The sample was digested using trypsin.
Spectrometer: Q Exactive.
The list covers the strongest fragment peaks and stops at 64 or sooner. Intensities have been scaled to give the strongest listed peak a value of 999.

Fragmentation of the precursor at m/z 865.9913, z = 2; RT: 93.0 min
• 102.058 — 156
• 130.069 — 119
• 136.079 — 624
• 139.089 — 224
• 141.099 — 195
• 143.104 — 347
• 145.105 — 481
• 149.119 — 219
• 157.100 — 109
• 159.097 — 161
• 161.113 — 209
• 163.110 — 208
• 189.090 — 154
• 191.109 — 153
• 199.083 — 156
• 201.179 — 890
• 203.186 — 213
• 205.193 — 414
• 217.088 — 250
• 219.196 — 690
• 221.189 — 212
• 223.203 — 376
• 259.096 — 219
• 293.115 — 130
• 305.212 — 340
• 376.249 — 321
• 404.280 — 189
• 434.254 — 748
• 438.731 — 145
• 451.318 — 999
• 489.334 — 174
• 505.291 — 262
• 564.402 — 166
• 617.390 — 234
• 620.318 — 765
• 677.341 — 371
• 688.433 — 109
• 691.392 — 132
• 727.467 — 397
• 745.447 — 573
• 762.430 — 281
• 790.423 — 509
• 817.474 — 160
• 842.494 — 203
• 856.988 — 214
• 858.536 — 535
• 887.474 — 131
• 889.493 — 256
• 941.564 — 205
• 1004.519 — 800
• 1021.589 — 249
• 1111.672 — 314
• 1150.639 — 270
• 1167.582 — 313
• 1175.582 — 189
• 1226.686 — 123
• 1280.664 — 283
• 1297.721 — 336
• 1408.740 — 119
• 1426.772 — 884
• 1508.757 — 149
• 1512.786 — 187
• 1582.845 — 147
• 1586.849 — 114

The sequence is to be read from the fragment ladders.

Precursor neutral mass is 1729.968 Da (m/z 865.9913, charge state 2+).

The y-ion series, read from the C-terminus, with a start of 19.018 (water plus a proton):
y1 451.318: +432.300 = K(+304.21)
y2 564.402: +113.084 = L/I
y3 727.467: +163.065 = Y
y4 842.494: +115.027 = D
y5 941.564: +99.070 = V
y7 1111.672: +170.108 = possibly A + V, or G + L/I (order not shown)
y8 1226.686: +115.014 = D
y9 1297.721: +71.035 = A
The last y ion falls 433.25 short of MH+, which corresponds to E with the terminal +304.21

b ladder, starting at 1.007 for a proton, read from the N-terminus:
b1 434.254: +433.247 = E with the terminal +304.21
b2 505.291: +71.037 = A
b3 620.318: +115.027 = D
b4 677.341: +57.023 = G
b5 790.423: +113.082 = L/I
b6 889.493: +99.070 = V
b7 1004.519: +115.026 = D
b8 1167.582: +163.063 = Y
b9 1280.664: +113.082 = L/I
From the last b ion up to MH+ less water: 432.30 = K(+304.21)

The matched peptide reads [+304.2054]-EADGIVDYLK[+304.2054] and has a calculated mass of 1729.971 Da. The ladders do not distinguish L from I.

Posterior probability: 99%
Matched peaks: {"451.318": "y1", "564.402": "y2", "727.467": "y3", "842.494": "y4", "941.564": "y5", "1111.672": "y7", "1226.686": "y8", "1297.721": "y9", "434.254": "b1", "505.291": "b2", "620.318": "b3", "677.341": "b4", "790.423": "b5", "889.493": "b6", "1004.519": "b7", "1167.582": "b8", "1280.664": "b9", "762.430": "a5", "856.988": "parent-H2O++", "305.212": "intact tag"}